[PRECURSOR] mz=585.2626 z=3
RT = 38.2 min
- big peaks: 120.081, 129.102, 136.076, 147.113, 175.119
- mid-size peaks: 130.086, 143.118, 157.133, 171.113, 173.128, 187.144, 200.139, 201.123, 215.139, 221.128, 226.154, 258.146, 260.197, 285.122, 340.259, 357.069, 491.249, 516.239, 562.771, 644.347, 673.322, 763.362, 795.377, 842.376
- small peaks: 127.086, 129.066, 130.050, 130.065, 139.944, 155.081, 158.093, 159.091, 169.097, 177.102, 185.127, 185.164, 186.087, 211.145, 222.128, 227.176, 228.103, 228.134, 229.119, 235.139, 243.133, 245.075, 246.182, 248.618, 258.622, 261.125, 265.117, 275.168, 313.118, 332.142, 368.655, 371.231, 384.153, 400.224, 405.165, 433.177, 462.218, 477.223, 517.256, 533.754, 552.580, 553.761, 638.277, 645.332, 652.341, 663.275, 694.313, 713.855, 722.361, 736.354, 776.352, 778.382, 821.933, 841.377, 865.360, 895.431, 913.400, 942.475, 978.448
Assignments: y1 147.113 | y3 275.168 | y5 491.249 | y6 638.277 | y8 842.376 | y9 913.400 | b2 258.146 | b6 694.313 | b7 841.377 | y1-H2O 129.102 | y1-NH3 130.086 | y2-H2O 200.139 | y2-NH3 201.123 | y8-CH4SO 778.382 | imm. F 120.081
Best hit: KEFDSSFAGFM(+15.99)TDGAK [99%]
Mods: oxidation on M11
Formula: C77H112N18O27S
Calculated mass: 1752.7665 Da
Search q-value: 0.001
Precursor neutral mass: 1752.766 Da
Order taken from the database: K1-E2, F3-S6, G9-F10, T12-D13, G14-A15

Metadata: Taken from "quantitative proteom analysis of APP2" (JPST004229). This sample is of Arabidopsis thaliana origin. The proteins had been digested by trypsin. The instrument in this experiment was Orbitrap Exploris 480; ions were fragmented by HCD.